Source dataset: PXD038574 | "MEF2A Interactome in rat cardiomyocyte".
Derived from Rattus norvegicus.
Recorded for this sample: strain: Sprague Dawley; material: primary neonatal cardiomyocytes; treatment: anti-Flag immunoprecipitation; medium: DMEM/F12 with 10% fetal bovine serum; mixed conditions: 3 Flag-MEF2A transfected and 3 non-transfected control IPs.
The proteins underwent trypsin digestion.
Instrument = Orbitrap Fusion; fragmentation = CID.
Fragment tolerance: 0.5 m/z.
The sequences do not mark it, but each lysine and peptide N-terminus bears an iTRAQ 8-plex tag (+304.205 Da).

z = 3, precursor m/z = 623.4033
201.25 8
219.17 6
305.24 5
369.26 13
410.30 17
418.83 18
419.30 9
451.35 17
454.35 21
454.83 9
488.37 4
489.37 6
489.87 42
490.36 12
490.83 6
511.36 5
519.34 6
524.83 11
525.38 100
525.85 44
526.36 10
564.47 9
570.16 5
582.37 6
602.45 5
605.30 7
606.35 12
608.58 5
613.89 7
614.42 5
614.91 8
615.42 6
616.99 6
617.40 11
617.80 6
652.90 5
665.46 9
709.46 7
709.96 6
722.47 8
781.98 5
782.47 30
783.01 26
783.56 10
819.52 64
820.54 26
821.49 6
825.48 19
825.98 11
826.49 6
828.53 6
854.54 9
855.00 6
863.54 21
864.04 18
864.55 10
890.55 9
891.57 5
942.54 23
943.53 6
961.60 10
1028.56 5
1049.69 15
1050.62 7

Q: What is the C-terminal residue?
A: Residue: lysine (K).

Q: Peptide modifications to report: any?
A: No reportable modification.

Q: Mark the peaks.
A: b5++ (525.38), y5 (819.52), b4++ (489.87), y5 iso1 (820.54), b3++ (454.35), b2++ (418.83), y1 (451.35), y5++ (410.30), b5 (1049.69), b1++ (369.26), prec-H2O+++ (617.40), y7 (961.60), y6 (890.55), y2 (564.47), y3 (665.46), y4 (722.47), b5 iso1 (1050.62), b7++ (602.45), b8++ (652.90), y6 iso1 (891.57)

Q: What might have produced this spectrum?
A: KVAAAPGTLK, probability 99%

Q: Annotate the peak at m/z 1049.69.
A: The annotation at m/z 1049.69 is b5, which stands for the first 5 residues (KVAAA), charge 1+.

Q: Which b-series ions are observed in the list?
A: b1, b2, b3, b4, b5, b7 and b8.

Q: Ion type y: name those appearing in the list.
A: y1, y2, y3, y4, y5, y6 and y7.

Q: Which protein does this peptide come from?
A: Large ribosomal subunit protein uL30 (rCG_30479, A6JFB7), residues 10 to 19 (not unique: other genes encoding it, 2).